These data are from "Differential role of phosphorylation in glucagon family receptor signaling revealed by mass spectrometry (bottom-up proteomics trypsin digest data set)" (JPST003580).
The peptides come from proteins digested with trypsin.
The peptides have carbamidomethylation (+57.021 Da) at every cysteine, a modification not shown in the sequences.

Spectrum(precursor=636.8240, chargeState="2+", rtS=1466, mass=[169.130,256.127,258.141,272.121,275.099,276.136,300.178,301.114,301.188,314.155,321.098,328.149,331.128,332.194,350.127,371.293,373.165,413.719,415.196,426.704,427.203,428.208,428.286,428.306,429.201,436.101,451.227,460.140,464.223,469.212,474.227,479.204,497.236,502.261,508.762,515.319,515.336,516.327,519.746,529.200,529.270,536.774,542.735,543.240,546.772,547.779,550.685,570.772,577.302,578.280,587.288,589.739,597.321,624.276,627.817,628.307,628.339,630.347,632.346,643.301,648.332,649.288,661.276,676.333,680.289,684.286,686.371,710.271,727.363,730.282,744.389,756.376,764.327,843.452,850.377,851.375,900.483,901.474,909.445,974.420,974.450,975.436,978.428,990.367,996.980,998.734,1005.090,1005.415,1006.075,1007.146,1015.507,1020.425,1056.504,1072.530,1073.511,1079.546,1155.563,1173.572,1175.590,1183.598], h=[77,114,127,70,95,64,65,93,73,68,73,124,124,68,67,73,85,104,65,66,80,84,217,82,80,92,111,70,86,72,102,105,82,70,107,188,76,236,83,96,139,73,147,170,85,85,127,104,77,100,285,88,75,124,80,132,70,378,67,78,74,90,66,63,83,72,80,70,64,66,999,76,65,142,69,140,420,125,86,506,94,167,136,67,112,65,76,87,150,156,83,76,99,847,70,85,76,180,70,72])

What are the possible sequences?
VTGDGVNDSPALK (prob. 0.99)

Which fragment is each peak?
256.127 [internal SPA], 258.141 [b3+], 331.128 [internal TGDG], 373.165 [b4+], 413.719 [y8-NH3++], 428.286 [y4+], 515.319 [y5+], 529.270 [b6+], 536.774 [y11++], 578.280 [y12-H2O++], 587.288 [y12++], 627.817 [precursor-H2O++], 628.307 [precursor-NH3++], 630.347 [y6+], 643.301 [b7+], 727.363 [y7-NH3+], 744.389 [y7+], 843.452 [y8+], 900.483 [y9+], 1015.507 [y10+], 1072.530 [y11+], 1155.563 [y12-H2O+], 1173.572 [y12+]

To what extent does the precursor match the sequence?
From the calculated m/z, 636.8251, an error of -1.8 ppm follows.

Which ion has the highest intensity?
The identity of the m/z 744.389 peak is y7+: the last 7 residues (NDSPALK), charge 1+.

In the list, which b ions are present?
b3, b4, b6 and b7.

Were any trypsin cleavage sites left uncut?
Zero missed sites.